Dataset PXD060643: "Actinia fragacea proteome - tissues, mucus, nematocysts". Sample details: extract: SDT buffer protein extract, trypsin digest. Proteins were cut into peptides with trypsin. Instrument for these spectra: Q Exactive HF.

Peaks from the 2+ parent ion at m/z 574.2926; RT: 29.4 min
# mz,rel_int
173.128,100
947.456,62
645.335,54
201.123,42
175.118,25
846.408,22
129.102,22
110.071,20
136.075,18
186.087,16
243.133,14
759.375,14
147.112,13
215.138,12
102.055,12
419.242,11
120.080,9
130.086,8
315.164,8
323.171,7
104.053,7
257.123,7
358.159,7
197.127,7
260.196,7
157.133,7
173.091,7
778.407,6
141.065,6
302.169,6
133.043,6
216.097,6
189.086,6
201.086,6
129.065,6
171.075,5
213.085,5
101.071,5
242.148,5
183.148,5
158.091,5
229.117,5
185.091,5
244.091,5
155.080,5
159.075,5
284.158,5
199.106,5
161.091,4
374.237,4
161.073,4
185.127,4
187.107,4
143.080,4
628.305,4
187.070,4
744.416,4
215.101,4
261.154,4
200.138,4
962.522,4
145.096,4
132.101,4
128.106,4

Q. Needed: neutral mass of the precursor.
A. 1146.571 Da, found by subtracting 1.00728 from the m/z and multiplying the difference by 2.

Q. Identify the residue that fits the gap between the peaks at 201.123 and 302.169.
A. The distance between the peaks is 101.046, which fits the residue mass of threonine (T), 101.048.

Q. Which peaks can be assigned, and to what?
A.
y1: 175.118
y3: 419.242
y5: 645.335
y5^2: 323.171
y6: 759.375
y7: 846.408
y8: 947.456
b2: 201.123
b3: 302.169
y1-17: 158.091
y5-17: 628.305
b3-18: 284.158
a2: 173.128
internal-TS-28: 161.091
internal-TS-18: 171.075
internal-TS: 189.086
internal-IT-18: 197.127
internal-IT: 215.138
internal-EL: 243.133
immonium E: 102.055
immonium M: 104.053

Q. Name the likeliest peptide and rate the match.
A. SITSNPELMR
P(correct): 99%

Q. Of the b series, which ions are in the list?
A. b2 and b3.

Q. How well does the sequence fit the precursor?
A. Theory gives m/z 574.2924; the error is then +0.3 ppm.